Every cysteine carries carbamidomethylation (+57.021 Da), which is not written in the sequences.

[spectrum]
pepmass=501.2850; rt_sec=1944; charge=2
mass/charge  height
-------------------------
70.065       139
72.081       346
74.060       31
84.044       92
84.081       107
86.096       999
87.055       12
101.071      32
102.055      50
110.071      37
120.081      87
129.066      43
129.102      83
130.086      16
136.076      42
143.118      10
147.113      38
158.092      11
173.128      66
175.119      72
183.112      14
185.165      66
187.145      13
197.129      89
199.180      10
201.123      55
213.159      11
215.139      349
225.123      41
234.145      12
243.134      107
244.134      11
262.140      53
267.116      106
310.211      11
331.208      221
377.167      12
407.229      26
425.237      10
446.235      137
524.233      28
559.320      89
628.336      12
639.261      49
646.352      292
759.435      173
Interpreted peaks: y1 +R = 175.119, y3 +GV = 331.208, y4 +D = 446.235, y5 +I = 559.320, y6 +S = 646.352, y7 +I = 759.435, b2 +EI = 243.134, y1-NH3 = 158.092, y6-H2O = 628.336, b2-H2O = 225.123, b4-H2O = 425.237, a1 = 102.055, a2 = 215.139, IS-CO internal = 173.128, IS-H2O internal = 183.112, IS internal = 201.123, V immonium = 72.081, E-H2O immonium = 84.044, L/I immonium = 86.096
What it could be:
* EIISIDGVR [99%]
PTMs: none
Monoisotopic mass: 1000.5553 Da
Explained intensity: 73%
Cleavages seen: 6 of 8
Neutral mass: 1000.555 Da
Order taken from the database: E1-I2, G7-V8

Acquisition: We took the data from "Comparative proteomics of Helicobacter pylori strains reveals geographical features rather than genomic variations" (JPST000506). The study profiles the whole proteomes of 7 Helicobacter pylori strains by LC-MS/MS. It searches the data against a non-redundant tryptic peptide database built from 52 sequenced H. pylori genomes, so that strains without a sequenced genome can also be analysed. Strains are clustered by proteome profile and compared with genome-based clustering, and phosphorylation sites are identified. Digest: trypsin.